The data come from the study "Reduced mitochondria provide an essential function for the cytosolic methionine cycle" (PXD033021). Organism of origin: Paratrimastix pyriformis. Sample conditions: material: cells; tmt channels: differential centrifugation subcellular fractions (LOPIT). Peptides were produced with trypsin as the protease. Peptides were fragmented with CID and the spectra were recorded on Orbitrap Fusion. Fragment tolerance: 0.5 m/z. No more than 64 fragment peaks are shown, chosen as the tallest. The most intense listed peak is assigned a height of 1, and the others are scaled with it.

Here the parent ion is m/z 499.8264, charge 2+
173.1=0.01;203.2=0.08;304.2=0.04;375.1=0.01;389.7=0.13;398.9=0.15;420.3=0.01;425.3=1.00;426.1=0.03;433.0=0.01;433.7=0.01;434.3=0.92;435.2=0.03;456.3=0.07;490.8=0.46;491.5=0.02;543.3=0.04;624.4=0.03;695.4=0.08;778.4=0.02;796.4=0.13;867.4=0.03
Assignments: y2+ = 203.2, y3+ = 304.2, y6+ = 543.3, b2+ = 456.3, b4+ = 624.4, b5+ = 695.4, b6+ = 796.4, b7+ = 867.4, b6-H2O+ = 778.4, parent-H2O++ = 490.8
Rank 1: [+229.1629]-LIPAATAL (confidence 0.99)
Modifications: a TMT 6/10/11-plex tag on the N-terminus | Error: +0.8 ppm | Intensity explained: 30% | Cleavages seen: 5 of 7 | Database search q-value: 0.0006 | From protein: G-protein coupled receptors family 2 profile 2 domain-containing protein (PAPYR_4663, A0ABQ8UM65) | Residues: 330-337 | Protein's organism: Paratrimastix pyriformis | Neutral mass: 997.638 Da | Residues the ladder does not order: L1-I2, P3-A4